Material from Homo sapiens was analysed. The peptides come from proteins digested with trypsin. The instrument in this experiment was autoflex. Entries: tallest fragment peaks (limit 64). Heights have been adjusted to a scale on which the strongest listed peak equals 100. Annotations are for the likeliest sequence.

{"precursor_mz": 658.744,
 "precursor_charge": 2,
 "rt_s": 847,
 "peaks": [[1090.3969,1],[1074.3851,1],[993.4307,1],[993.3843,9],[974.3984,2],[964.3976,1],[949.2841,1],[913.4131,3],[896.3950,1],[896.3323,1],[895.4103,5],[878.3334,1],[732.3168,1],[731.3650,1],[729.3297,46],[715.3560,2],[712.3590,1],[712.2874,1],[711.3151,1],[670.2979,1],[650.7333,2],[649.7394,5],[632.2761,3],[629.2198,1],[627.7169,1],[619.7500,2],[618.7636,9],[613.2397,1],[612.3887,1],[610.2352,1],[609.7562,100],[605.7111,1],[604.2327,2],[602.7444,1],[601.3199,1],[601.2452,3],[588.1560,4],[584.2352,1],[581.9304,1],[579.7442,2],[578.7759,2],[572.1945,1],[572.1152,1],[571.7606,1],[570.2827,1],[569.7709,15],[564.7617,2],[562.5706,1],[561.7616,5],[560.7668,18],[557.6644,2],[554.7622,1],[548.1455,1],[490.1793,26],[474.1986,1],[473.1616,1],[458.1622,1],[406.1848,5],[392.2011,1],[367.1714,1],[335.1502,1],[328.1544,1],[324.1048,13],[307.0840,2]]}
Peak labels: 307.08 b2-NH3+, 324.10 b2+, 335.15 y2+, 406.18 y3+, 490.18 b4-H3PO4+, 588.16 b4+, 609.76 precursor-H3PO4++, 632.28 y5+, 649.74 precursor-H2O++, 711.32 y6-H2O+, 729.33 y6+, 878.33 y7-H2O+, 895.41 y8-H3PO4+, 896.33 y7+, 993.38 y8+
First choice: RS(+79.97)PS(+79.97)PPEAC(+57.02)R - almost certain, 99%
Share of listed intensity explained: 66%
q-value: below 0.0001
Species: Homo sapiens
Order taken from the database: R1-S2, P6-E7, C9-R10